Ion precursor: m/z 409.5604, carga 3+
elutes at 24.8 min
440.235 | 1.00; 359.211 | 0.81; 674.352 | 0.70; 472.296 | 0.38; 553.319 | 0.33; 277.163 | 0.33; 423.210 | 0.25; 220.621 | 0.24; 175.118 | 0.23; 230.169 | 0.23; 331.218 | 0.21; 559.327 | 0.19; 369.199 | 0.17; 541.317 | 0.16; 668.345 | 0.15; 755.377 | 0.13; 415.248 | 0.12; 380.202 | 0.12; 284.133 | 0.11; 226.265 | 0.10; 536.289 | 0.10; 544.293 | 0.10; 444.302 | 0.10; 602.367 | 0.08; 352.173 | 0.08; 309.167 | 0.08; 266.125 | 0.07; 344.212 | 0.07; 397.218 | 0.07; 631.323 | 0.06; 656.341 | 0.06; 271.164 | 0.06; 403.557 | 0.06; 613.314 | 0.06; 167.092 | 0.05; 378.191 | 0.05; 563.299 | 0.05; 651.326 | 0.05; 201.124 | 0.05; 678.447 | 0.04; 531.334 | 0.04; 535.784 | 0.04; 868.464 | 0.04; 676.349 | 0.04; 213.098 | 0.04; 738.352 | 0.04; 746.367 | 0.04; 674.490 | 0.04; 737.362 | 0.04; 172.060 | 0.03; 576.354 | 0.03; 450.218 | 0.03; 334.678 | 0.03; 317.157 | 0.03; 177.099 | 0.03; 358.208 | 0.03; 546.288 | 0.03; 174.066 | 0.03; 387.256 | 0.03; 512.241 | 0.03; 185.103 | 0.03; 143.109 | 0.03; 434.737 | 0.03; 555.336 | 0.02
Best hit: (+229.16)-ELSDIAH(+57.02)R
P(correct): 90%
Other candidates: none
Modified residues: a TMT 6/10/11-plex tag on the N-terminus and carbamidomethylation on H7
Elemental formula: C49[13C]4H88N15[15N]O17
Mass error: -2.0 ppm
Bonds covered: 7 of 7
Species: Homo sapiens
Neutral mass: 1225.659 Da
Annotation: 175.118 -> y(1) +R, 369.199 -> y(2) +H(+57.02), 185.103 -> y(2)^2+, 440.235 -> y(3) +A, 220.621 -> y(3)^2+, 553.319 -> y(4) +I, 277.163 -> y(4)^2+, 668.345 -> y(5) +D, 334.678 -> y(5)^2+, 755.377 -> y(6) +S, 378.191 -> y(6)^2+, 868.464 -> y(7) +L, 434.737 -> y(7)^2+, 359.211 -> b(1) +(+229.16)-E, 472.296 -> b(2) +L, 559.327 -> b(3) +S, 674.352 -> b(4) +D, 352.173 -> y(2)-NH3, 423.210 -> y(3)-NH3, 536.289 -> y(4)-NH3, 737.362 -> y(6)-H2O, 738.352 -> y(6)-NH3, 541.317 -> b(3)-H2O, 656.341 -> b(4)-H2O, 331.218 -> a(1), 444.302 -> a(2), 531.334 -> a(3), 403.557 -> parent-H2O^3+, 201.124 -> internal LS, 266.125 -> internal AH(+57.02), 230.169 -> tag ion

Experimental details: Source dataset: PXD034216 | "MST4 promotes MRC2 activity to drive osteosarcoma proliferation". The sample derives from Homo sapiens. Recorded for this sample: strain: SaOS-2; material: osteosarcoma cells; tmt mix: MST4 overexpression and empty vector control, three replicates each. The peptides come from proteins digested with trypsin. Tandem mass spectra were obtained on Orbitrap Fusion by means of HCD fragmentation.